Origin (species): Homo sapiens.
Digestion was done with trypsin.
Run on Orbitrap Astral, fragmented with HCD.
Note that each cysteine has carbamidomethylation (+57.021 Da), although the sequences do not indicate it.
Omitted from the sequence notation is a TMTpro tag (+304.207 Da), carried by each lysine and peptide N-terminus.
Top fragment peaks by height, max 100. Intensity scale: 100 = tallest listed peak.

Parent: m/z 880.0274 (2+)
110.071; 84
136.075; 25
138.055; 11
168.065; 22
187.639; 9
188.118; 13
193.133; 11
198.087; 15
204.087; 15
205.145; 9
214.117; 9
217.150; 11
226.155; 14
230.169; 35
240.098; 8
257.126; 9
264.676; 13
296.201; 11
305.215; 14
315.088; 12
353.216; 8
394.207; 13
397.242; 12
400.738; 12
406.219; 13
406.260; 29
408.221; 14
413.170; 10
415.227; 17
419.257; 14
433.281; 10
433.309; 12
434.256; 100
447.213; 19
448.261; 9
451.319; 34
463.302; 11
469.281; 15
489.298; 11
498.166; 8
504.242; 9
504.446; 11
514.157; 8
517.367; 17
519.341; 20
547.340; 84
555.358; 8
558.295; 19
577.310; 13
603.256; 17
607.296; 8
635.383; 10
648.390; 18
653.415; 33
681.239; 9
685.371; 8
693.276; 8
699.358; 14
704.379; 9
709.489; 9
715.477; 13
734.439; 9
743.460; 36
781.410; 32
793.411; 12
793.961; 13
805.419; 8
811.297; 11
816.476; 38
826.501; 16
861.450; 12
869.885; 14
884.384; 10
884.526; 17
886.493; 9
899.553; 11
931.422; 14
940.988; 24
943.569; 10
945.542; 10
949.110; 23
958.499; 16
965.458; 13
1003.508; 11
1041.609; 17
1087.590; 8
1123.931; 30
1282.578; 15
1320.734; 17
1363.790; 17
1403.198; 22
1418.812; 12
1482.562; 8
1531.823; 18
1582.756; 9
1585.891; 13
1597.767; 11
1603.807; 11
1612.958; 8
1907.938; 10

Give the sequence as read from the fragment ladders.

Precursor: m/z 880.0274; charge: 2+; neutral mass: 1758.040 Da.

y ladder, read from the C-terminal end, beginning with water plus a proton (19.018):
y1 451.319: +432.301 = K(+304.21)
y3 653.415: +202.096 = possibly A + M, or T + T (order not shown)
y4 816.476: +163.061 = Y
The gap from the last y ion to the whole peptide (MH+) is 942.57, which corresponds to an unassigned stretch

b series, read from the N-terminus, beginning at a proton (1.007):
b1 434.256: +433.249 = E with the terminal +304.21
b2 547.340: +113.084 = L/I
b4 743.460: +196.120 = possibly P + V (order not shown)
b6 943.569: +200.109 = possibly L/I + S, or T + V (order not shown)

Putting the steps together: EL[196.120][200.109]Y[202.096]K. This is not a full sequence. Any L could be I.

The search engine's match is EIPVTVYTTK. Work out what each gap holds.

PV weighs 196.121, for the gap of 196.120.
TV weighs 200.116, for the gap of 200.109.
TT weighs 202.095, for the gap of 202.096.
Its calculated mass is 1758.042 Da, and the precursor gives 1758.040.

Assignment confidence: 0.99
Assignments: 136.075 = imm Y, 305.215 = intact tag, 397.242 = int PVTV, 406.260 = a1, 433.309 = y1-H2O, 434.256 = b1, 451.319 = y1, 519.341 = a2, 547.340 = b2, 653.415 = y3, 743.460 = b4, 816.476 = y4, 826.501 = b5-H2O, 943.569 = b6